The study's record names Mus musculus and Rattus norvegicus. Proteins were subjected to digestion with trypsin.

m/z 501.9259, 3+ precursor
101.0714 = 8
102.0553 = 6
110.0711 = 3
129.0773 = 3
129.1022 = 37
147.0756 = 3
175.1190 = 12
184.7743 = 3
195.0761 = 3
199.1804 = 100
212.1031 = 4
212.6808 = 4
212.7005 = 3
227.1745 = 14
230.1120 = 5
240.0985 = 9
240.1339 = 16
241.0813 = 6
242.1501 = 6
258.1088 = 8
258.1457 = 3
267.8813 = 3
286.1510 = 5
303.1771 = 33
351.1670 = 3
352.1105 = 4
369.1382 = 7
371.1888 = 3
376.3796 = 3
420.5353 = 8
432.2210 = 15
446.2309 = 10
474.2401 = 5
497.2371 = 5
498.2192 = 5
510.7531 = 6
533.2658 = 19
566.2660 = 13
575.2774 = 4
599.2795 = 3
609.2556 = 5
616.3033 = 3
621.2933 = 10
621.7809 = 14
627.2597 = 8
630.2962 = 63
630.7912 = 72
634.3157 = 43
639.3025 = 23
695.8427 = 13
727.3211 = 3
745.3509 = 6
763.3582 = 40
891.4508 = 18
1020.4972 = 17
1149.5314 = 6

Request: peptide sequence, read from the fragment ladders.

The precursor's neutral mass is 1502.756 Da, given m/z 501.9259 and charge 3+.

Reading the y ions from the C-terminus, with water plus a proton (19.018) as the start:
y1 175.1190: +156.1012 = R
y2 303.1771: +128.0581 = Q
y3 432.2210: +129.0439 = E
y4 533.2658: +101.0448 = T
y5 634.3157: +101.0499 = T
y6 763.3582: +129.0425 = E
y7 891.4508: +128.0926 = K
y8 1020.4972: +129.0464 = E
y9 1149.5314: +129.0342 = E
Remainder from the last y ion to MH+: 354.23 = an unresolved gap

Combined: <gap 354.23>EEKETTEQR. These steps give only the mass of each gap.

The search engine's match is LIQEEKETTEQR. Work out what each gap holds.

Gap 354.23 -> LIQ (354.227)
Calculated mass 1502.758 Da; observed 1502.756 Da.

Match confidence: 0.99
Assignments: 101.0714 = immonium Q, 102.0553 = immonium E, 175.1190 = y1, 199.1804 = a2, 227.1745 = b2, 230.1120 = int(QE-CO), 240.0985 = int(QE-H2O), 240.1339 = int(EK-H2O), 242.1501 = int(IQ), 258.1088 = int(QE), 258.1457 = int(EK), 286.1510 = y2-NH3, 303.1771 = y2, 432.2210 = y3, 446.2309 = y7++, 510.7531 = y8++, 533.2658 = y4, 566.2660 = y9-H2O++, 575.2774 = y9++, 616.3033 = y5-H2O, 630.2962 = y10-H2O++, 630.7912 = y10-NH3++, 634.3157 = y5, 639.3025 = y10++, 695.8427 = y11++, 745.3509 = y6-H2O, 763.3582 = y6, 891.4508 = y7, 1020.4972 = y8, 1149.5314 = y9